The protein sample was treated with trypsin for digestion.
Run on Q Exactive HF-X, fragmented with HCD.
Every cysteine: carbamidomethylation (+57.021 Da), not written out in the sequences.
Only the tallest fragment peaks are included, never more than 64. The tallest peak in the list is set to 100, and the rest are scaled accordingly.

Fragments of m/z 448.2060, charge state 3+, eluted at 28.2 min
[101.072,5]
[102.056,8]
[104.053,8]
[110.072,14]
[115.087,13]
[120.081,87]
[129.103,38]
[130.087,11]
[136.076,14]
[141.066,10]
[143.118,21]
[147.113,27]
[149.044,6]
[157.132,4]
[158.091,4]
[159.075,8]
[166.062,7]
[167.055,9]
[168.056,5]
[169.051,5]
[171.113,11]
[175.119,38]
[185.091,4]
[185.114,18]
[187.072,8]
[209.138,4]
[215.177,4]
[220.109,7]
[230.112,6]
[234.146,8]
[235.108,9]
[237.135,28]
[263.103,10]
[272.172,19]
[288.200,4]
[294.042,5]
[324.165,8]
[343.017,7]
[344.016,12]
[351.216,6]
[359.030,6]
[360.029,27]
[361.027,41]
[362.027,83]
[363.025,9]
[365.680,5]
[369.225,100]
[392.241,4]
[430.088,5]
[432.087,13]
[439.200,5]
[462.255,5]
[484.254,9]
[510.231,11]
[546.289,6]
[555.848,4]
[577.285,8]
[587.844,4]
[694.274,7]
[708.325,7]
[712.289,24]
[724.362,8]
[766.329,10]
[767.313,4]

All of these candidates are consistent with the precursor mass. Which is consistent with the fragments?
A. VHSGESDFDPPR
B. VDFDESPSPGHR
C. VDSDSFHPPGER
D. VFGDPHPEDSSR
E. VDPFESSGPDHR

A; VHSGESDFDPPR. The b and y ion matches total 9 for A, 1 for B, 1 for C, 1 for D and 1 for E.

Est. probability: 99%
Peaks accounted for: y(1)+ = 175.119 | y(2)+ = 272.172 | y(3)+ = 369.225 | y(3)++ = 185.114 | y(4)+ = 484.254 | b(2)+ = 237.135 | b(3)+ = 324.165 | b(5)+ = 510.231 | b(7)+ = 712.289 | y(1)-NH3+ = 158.091 | y(3)-H2O+ = 351.216 | b(7)-H2O+ = 694.274 | a(2)+ = 209.138 | int(GE-CO) = 159.075 | int(GE) = 187.072 | int(DF-CO) = 235.108 | int(DF) = 263.103 | E immonium = 102.056 | H immonium = 110.072 | F immonium = 120.081